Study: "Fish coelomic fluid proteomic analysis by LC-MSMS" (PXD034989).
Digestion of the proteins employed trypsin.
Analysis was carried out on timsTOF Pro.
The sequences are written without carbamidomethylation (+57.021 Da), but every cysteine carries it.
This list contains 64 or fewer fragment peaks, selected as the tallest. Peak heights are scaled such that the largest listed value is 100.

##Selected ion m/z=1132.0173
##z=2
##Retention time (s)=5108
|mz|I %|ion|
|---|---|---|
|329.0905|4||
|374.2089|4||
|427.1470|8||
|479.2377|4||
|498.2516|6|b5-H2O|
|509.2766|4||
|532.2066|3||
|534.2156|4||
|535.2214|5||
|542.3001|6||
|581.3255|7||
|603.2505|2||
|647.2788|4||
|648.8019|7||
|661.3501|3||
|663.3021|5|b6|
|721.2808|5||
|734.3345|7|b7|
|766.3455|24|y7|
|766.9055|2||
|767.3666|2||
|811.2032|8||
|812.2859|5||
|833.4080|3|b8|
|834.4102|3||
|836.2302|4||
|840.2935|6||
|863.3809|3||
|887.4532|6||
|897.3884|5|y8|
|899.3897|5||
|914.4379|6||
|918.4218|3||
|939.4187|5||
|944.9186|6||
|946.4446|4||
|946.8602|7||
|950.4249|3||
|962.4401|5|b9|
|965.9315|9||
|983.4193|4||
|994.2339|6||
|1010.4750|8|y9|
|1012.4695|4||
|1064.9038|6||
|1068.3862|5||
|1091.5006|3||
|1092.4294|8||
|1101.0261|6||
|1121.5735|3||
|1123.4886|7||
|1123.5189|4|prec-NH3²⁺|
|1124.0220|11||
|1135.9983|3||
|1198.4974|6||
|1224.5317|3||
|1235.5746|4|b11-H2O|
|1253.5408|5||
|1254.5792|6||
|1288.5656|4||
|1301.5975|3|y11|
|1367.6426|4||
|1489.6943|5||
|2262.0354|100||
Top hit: SVLSEM[Oxidation]AVEQYLMGSDANFR
How sure: high
Mods: oxidation on M6
Precursor error: -4.3 ppm
Explained intensity: 17%
Backbone bonds with an ion: 7 of 19
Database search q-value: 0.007
Order not shown by the fragments: S1-M6, Q10-Y11, G14-R20